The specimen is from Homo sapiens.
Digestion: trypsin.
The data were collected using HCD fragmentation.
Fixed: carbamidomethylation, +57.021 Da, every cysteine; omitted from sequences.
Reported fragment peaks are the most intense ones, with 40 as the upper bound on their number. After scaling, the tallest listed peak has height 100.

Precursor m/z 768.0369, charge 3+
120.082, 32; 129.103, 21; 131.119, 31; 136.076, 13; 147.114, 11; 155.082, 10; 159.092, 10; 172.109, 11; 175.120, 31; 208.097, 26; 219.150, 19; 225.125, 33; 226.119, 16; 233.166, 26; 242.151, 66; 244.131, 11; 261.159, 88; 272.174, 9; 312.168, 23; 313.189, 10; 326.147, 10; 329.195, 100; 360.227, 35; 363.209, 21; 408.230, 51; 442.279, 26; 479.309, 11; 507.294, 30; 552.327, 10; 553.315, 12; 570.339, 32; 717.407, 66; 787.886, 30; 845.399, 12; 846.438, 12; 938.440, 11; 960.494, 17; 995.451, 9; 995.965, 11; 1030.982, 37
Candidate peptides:
* LQANWN(deam)RAEEENEFQIPGR (99%)
Modifications: deamidation on N6
Elemental formula: C99H148N30O34
Calculated monoisotopic mass: 2301.0774 Da
Bonds covered: 11 of 18
Precursor neutral mass: 2301.089 Da
Matched peaks:
  175.120 y1
  329.195 y3
  442.279 y4
  570.339 y5
  717.407 y6
  960.494 y8
  787.886 y13++
  845.399 y14++
  938.440 y15++
  1030.982 y17++
  242.151 b2
  313.189 b3
  312.168 y3-NH3
  553.315 y5-NH3
  225.125 b2-NH3
  155.082 internal PG
  120.082 immonium F
  159.092 immonium W